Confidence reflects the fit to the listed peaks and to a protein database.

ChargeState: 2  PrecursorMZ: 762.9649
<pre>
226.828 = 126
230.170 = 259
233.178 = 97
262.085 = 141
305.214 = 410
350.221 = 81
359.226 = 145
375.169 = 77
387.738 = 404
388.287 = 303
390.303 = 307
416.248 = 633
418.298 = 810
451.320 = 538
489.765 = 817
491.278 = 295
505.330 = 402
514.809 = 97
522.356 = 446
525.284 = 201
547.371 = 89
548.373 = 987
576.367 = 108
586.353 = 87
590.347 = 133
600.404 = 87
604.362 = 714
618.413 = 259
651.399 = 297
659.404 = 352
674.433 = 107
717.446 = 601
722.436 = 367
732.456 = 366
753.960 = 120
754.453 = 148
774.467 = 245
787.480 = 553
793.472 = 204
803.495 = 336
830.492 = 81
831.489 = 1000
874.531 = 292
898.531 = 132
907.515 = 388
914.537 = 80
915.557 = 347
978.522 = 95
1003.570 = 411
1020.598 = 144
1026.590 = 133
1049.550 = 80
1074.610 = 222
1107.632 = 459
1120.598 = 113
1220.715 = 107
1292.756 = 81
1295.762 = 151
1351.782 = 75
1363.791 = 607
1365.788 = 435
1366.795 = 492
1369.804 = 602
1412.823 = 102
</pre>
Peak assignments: y1 +K[TMTpro] at 451.320, y2 +A at 522.356, y3 +E at 651.399, y4 +A at 722.436, y5 +A at 793.472, y6 +N at 907.515, y7 +I at 1020.598, y8 +S at 1107.632, b1 +[TMTpro]-I at 418.298, b2 +S at 505.330, b3 +I at 618.413, b4 +N at 732.456, b5 +A at 803.495, b6 +A at 874.531, b7 +E at 1003.570, b8 +A at 1074.610, b3-18 at 600.404, a1 at 390.303, p-18^2 at 753.960, p-17^2 at 754.453, tag ion at 305.214
Suggested sequence: [TMTpro]-ISINAAEAK[TMTpro] (confidence 0.99)
Formula: C55[13C]14H119N13[15N]4O20 | Monoisotopic mass: 1523.9168 Da | Intensity explained: 36% | Bonds covered: 8 of 8 | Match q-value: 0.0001 | Source protein: O-methyltransferase (Bd0381, Q6MQS9) | Taxon: Bdellovibrio bacteriovorus | Observed mass: 1523.915 Da

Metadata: The biological source of the sample is Bdellovibrio bacteriovorus HD100. Peptides were generated by digestion with trypsin. The data come from Orbitrap Fusion Lumos.